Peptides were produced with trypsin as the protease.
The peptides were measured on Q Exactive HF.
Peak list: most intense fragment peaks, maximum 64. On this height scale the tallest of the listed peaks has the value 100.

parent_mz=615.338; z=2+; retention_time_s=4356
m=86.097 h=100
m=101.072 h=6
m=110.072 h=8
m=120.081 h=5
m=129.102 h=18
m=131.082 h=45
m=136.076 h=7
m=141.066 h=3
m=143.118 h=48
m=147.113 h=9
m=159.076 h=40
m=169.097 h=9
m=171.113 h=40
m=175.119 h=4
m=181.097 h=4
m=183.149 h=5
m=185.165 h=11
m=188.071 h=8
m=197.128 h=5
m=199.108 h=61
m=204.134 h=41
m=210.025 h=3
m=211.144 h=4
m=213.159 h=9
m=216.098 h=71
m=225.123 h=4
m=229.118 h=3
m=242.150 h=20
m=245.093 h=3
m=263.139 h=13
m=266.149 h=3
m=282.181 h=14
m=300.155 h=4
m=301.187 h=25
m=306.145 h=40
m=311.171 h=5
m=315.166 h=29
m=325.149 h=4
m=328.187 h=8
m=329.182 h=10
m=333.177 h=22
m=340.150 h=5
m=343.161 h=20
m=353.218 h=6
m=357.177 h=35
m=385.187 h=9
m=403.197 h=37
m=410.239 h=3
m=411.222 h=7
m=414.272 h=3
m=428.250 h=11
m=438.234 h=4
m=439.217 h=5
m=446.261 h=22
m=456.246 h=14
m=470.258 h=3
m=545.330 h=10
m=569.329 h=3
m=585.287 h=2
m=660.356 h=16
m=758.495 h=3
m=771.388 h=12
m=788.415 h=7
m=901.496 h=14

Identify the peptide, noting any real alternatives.
SAGILQDVIEGK
Confidence in the match: 99%

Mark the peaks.
imm. L/I 86.097; b(3) 216.098; internal-GI-CO 143.118; a(2) 131.082; y(2) 204.134; b(2) 159.076; internal-GI 171.113; internal-LQD 357.177; y(3)-H2O 315.166; a(4) 301.187; y(4) 446.261; y(3) 333.177; internal-LQ 242.150; internal-QDV 343.161; y(1)-H2O 129.102; y(6) 660.356; internal-LQDV 456.246; y(8) 901.496; y(7)-NH3 771.388; y(4)-H2O 428.250; internal-VI-CO 185.165; y(5) 545.330; b(4) 329.182; y(1) 147.113; internal-VI 213.159; internal-DVI 328.187; y(7) 788.415; imm. Q 101.072; b(4)-H2O 311.171; internal-IEG 300.155; internal-ILQD 470.258; b(2)-H2O 141.066